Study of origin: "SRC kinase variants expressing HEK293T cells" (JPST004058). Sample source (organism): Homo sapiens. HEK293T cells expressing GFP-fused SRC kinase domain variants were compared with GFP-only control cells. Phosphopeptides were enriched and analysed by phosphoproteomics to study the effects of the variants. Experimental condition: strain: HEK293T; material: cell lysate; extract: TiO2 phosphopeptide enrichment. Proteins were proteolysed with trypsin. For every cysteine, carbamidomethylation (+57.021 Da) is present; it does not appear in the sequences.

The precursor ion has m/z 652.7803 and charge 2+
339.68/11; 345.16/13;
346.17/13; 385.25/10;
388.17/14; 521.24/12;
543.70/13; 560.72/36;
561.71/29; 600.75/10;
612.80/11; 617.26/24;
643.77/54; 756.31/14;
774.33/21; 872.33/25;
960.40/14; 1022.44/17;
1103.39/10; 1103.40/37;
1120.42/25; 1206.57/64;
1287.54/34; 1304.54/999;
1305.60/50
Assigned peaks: y5 = 774.33 | y7 +AD = 960.40 | y8 +C = 1120.42 | y8^2 = 560.72 | y9^2 +L = 617.26 | b3 +ALC = 345.16 | y5-H2O = 756.31 | y6-NH3 = 872.33 | y8-NH3 = 1103.39 | precursor-H2O^2 = 643.77 | precursor = 1304.54
ID: ALCADEY[+79.9663]RAR
Match confidence: probable
Chemical formula: C50H82N17O20PS
Calculated monoisotopic mass: 1303.5380 Da
Precursor error: +6.1 ppm
Matched intensity: 79%
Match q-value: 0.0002
From protein: Insulin receptor substrate 4 (IRS4, O14654)
Protein positions: 330-339
Order not fixed by the main ion series: A4-D5, E6-R10